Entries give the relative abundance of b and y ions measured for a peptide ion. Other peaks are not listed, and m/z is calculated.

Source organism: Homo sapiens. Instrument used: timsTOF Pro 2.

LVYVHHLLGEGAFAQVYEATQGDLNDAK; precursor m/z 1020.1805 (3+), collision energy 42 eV
431.750 [42] = b7^2+
447.220 [58] = y4
481.233 [45] = y9^2+
560.304 [31] = y5
612.350 [35] = b5
645.354 [63] = b12^2+
662.804 [46] = y12^2+
675.331 [34] = y6
712.339 [55] = y13^2+
718.888 [31] = b13^2+
732.352 [40] = y7
754.406 [93] = b14^2+
818.436 [67] = b15^2+
860.411 [35] = y8
867.970 [84] = b16^2+
949.502 [49] = b17^2+
961.458 [46] = y9
975.577 [32] = b8
1014.023 [52] = b18^2+
1032.496 [100] = y10
1042.482 [87] = y20^2+
1049.542 [59] = b19^2+
1100.065 [69] = b20^2+
1155.566 [44] = y22^2+
1161.538 [29] = y11
1324.602 [50] = y12
1507.806 [5] = b14

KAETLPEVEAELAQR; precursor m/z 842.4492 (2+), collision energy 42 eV
430.230 [88] = b4
487.299 [37] = y4
543.314 [48] = b5
640.366 [100] = b6
769.409 [17] = b7
816.421 [7] = y7
868.477 [38] = b8
915.489 [28] = y8
1044.532 [46] = y9
1141.585 [91] = y10
1197.600 [38] = b11

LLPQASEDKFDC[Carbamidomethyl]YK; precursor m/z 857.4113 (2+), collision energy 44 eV
470.207 [73] = y3
523.324 [48] = b5
585.234 [100] = y4
732.302 [93] = y5
860.397 [17] = y6
1104.467 [49] = y8
1191.499 [61] = y9
1262.536 [33] = y10
1487.647 [82] = y12

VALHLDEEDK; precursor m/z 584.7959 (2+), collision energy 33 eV
262.140 [20] = y2
391.182 [14] = y3
421.256 [40] = b4
520.225 [11] = y4
534.340 [12] = b5
635.252 [67] = y5
649.367 [20] = b6
748.336 [100] = y6
778.409 [23] = b7
885.395 [46] = y7
907.452 [25] = b8
998.479 [11] = y8
1022.479 [15] = b9
1069.516 [10] = y9

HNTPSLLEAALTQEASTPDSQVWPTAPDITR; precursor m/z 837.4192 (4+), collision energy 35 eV
252.109 [44] = b2
389.251 [31] = y3
435.738 [78] = y8^2+
446.730 [63] = b8^2+
482.248 [100] = b9^2+
517.767 [74] = b10^2+
528.777 [64] = y9^2+
574.309 [73] = b11^2+
601.330 [20] = y5
624.833 [51] = b12^2+
650.326 [30] = b6
672.367 [31] = y6
753.383 [11] = b14^2+
763.410 [13] = b7
773.415 [30] = y7
832.418 [63] = b16^2+
870.468 [65] = y8
892.452 [52] = b8
963.489 [36] = b9
985.976 [36] = y18^2+
1034.526 [26] = b10
1050.006 [25] = y19^2+
1056.547 [27] = y9
1146.061 [36] = b22^2+
1147.611 [24] = b11
1155.616 [19] = y10
1248.658 [30] = b12